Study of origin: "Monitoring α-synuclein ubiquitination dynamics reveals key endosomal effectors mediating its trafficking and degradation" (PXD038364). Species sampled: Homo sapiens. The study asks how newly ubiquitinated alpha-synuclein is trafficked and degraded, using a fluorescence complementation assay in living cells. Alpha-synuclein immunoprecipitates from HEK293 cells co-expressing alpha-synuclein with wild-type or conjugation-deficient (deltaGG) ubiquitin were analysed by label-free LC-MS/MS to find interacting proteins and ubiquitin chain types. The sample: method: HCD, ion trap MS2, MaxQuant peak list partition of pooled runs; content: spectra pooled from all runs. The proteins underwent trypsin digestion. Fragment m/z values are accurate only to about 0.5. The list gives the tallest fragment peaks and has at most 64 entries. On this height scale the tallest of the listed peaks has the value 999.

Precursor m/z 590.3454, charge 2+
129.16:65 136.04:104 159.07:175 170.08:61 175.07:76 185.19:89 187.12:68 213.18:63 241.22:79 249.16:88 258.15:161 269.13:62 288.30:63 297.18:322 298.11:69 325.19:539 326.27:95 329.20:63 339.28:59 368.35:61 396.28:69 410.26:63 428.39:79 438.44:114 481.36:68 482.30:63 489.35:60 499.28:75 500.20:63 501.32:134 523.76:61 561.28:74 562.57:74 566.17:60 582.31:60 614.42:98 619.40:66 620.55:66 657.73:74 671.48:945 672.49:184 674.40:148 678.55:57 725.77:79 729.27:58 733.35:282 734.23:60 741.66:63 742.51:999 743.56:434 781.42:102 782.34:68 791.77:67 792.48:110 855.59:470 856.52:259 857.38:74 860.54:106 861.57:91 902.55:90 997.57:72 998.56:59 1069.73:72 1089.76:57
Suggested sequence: KVPLSEHTIR
How sure: moderate, 75%
Measured neutral mass: 1178.676 Da
Assignments: {"y1": 175.07, "y2": 288.30, "a3": 297.18, "b3": 325.19, "a4": 410.26, "y7(2+)": 428.39, "b4": 438.44, "y6": 742.51, "y6 isotope": 743.56, "y7": 855.59, "y7 isotope": 856.52}